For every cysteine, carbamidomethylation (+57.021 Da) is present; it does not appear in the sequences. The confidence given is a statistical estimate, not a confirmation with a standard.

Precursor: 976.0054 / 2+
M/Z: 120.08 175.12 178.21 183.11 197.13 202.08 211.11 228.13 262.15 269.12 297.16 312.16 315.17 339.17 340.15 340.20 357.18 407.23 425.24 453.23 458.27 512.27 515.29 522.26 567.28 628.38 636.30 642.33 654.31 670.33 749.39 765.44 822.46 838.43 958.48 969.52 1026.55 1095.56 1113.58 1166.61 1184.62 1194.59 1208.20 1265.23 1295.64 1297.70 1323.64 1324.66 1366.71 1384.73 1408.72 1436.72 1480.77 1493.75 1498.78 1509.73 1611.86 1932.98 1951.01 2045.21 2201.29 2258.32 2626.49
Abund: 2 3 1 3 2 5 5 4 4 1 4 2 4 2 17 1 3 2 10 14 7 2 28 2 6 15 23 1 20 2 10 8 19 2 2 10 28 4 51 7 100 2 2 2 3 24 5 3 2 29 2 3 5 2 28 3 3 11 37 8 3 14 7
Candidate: [Gln->pyro-Glu]-QVEINSIASGFGHLGPVSR 0.99
Formula: C86H135N25O27; Calculated monoisotopic mass: 1949.9959 Da; Precursor error: +0.2 ppm; Matched intensity: 89%; Cleavages seen: 16 of 18; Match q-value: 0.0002; Precursor neutral mass: 1949.996 Da; Order taken from the database: Q1-V2, P16-V17
Explained peaks: 120.08 -> Imm-F, 175.12 -> y1, 183.11 -> a2, 197.13 -> PV internal, 202.08 -> NS internal, 211.11 -> b2, 228.13 -> IN internal, 262.15 -> y2, 297.16 -> INS-H2O internal, 312.16 -> a3, 315.17 -> INS internal, 339.17 -> EIN-H2O internal, 340.15 -> b3, 357.18 -> EIN internal, 425.24 -> a4, 453.23 -> b4, 458.27 -> y4, 515.29 -> y5, 567.28 -> b5, 628.38 -> y6, 636.30 -> b6-H2O, 654.31 -> b6, 749.39 -> b7-H2O, 765.44 -> y7, 822.46 -> y8, 838.43 -> b8, 969.52 -> y9, 1026.55 -> y10, 1095.56 -> y11-H2O, 1113.58 -> y11, 1166.61 -> y12-H2O, 1184.62 -> y12, 1295.64 -> a13, 1297.70 -> y13, 1323.64 -> b13, 1366.71 -> y14-H2O, 1384.73 -> y14, 1408.72 -> a14, 1436.72 -> b14, 1480.77 -> y15-H2O, 1493.75 -> b15, 1498.78 -> y15, 1611.86 -> y16, 1951.01 -> p

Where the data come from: Species listed for the study: Spodoptera frugiperda and Trichoplusia ni. For digestion, trypsin was used. Note that fragments of known charge are reported as if singly charged.